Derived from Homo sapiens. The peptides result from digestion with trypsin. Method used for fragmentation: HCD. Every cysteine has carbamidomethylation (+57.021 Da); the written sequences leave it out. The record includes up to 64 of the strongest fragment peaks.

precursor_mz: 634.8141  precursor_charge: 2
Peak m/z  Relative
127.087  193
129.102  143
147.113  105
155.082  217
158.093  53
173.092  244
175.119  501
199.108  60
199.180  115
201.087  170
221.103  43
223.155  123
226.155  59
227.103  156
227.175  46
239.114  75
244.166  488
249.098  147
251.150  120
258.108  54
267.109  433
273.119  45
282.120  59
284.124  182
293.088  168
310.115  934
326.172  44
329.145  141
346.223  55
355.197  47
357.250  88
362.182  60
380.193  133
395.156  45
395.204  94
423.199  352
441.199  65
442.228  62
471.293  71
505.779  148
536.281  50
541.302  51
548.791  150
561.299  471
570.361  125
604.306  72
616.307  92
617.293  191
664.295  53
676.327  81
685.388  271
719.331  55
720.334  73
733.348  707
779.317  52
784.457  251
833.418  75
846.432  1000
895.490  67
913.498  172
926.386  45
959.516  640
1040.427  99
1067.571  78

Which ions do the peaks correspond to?
y(1)+ +R 175.119, y(5)+ 561.299, y(6)+ +D 676.327, y(7)+ +G 733.348, y(8)+ +L 846.432, y(9)+ +L 959.516, y(10)++ +H 548.791, b(2)+ +[Carbamyl]-EH 310.115, b(3)+ +L 423.199, b(4)+ +L 536.281, y(1)-NH3+ 158.093, y(2)-NH3+ 273.119, a(2)+ 282.120, a(3)+ 395.204, internal LL-CO 199.180, internal HL-CO 223.155, internal LL 227.175, internal HL 251.150

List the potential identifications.
1) [Carbamyl]-EHLLGDSAIDR (prob. 99%)

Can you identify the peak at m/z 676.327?
At m/z 676.327: y(6)+, corresponding to the last 6 residues (DSAIDR), charge 1+.

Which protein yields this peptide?
Actin-histidine N-methyltransferase (SETD3, Q86TU7), residues 397 to 407.

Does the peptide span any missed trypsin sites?
Count: 0.

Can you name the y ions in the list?
y1, y5, y6, y7, y8, y9 and y10.